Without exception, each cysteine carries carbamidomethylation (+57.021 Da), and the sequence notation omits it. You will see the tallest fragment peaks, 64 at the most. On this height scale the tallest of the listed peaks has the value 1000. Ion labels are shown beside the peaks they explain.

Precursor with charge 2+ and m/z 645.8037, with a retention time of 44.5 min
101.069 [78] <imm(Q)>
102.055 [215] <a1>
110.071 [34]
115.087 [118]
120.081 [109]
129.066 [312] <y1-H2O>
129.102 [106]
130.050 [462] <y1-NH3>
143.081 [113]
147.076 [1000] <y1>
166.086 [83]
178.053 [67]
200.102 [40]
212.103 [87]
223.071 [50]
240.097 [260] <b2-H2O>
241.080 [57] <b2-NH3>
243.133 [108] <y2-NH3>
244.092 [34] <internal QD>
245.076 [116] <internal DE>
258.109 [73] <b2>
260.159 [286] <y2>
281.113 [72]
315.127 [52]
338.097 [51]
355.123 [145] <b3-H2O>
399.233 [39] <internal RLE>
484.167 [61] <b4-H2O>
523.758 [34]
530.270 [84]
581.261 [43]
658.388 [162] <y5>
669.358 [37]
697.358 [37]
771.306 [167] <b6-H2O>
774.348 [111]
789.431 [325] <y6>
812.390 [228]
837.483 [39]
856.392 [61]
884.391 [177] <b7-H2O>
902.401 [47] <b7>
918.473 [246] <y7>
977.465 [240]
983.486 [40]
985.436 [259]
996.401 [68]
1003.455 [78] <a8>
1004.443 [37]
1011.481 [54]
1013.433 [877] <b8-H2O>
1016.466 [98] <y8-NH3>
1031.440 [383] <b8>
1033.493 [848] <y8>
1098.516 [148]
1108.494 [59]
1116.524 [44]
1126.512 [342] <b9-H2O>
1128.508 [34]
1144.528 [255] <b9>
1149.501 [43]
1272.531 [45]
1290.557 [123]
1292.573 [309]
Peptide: EQDEMRLELQ
Certainty: almost certain, 99%
Explained intensity: 70%
Bonds covered: 7 of 9
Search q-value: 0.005
Precursor neutral mass: 1289.593 Da
Order not shown by the fragments: E1-Q2, R6-L7

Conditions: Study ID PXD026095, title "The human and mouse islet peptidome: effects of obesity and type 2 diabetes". Organisms in this study: Homo sapiens and Mus musculus. Protease treatment was omitted before the peptides were measured. Instrument: Q Exactive.